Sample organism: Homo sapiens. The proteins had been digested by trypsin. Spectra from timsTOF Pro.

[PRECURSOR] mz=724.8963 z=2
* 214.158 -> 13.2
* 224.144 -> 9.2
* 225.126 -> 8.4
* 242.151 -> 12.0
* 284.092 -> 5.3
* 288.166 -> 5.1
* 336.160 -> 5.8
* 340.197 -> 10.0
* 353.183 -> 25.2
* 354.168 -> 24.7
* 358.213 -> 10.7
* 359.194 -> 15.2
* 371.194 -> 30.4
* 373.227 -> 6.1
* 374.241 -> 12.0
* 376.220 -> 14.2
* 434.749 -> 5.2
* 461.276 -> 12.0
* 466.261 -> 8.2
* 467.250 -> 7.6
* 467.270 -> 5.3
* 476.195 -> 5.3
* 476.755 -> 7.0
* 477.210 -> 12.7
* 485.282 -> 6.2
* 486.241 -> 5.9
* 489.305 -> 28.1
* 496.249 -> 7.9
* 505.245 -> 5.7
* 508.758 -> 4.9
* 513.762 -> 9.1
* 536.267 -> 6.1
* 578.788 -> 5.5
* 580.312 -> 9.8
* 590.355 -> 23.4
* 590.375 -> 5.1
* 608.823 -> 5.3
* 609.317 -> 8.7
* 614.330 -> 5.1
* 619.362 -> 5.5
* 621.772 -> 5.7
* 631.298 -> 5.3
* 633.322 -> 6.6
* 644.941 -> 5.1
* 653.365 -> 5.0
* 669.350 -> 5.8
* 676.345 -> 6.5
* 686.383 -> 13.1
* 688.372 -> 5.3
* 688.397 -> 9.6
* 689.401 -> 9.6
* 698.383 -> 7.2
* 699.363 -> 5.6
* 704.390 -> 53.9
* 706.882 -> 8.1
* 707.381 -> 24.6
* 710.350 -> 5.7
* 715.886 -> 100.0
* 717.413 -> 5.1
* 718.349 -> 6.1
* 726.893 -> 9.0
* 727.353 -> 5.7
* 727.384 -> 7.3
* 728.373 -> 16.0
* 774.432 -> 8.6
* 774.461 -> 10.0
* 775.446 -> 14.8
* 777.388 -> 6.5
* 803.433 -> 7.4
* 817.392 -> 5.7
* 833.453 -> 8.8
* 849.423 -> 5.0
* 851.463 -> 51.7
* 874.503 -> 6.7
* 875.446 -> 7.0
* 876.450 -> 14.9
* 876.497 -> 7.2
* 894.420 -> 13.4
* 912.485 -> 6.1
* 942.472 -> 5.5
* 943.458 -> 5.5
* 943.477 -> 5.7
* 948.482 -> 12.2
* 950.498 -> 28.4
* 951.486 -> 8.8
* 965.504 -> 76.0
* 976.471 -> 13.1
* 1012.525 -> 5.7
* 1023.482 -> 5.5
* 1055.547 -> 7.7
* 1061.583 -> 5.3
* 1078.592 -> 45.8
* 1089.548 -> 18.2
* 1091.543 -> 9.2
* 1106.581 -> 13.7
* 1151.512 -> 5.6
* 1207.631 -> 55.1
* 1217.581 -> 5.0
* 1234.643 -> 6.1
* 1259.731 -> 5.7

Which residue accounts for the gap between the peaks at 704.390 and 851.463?
Peak-to-peak difference 147.073; matches phenylalanine (F), residue mass 147.068.

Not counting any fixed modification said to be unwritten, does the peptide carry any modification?
Nope.

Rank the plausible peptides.
QLEINFNTLQTK (prob. 0.99)

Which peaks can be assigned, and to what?
715.886 -> precursor-H2O++, 965.504 -> y8, 1207.631 -> y10, 704.390 -> y6, 851.463 -> y7, 1078.592 -> y9, 371.194 -> b3, 489.305 -> y4, 353.183 -> b3-H2O, 354.168 -> b3-NH3, 590.355 -> y5, 359.194 -> y3-NH3, 376.220 -> y3, 214.158 -> a2, 686.383 -> y6-H2O, 477.210 -> int(NFNT), 948.482 -> y8-NH3, 242.151 -> b2, 358.213 -> y3-H2O, 580.312 -> b5-H2O, 224.144 -> b2-H2O, 833.453 -> y7-H2O, 225.126 -> b2-NH3, 466.261 -> b4-H2O, 1055.547 -> b9-H2O, 467.250 -> b4-NH3, 727.384 -> b6-H2O, 943.477 -> b8-H2O 13C, 942.472 -> b8-H2O, 943.458 -> b8-NH3

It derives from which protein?
Alpha-actinin-1 (ACTN1, P12814), residues 333 to 344; it is shared, with other genes numbering 3.

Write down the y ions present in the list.
y3, y4, y5, y6, y7, y8, y9 and y10.

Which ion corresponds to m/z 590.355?
What appears at m/z 590.355 is y5, namely the last 5 residues (TLQTK), charge 1+.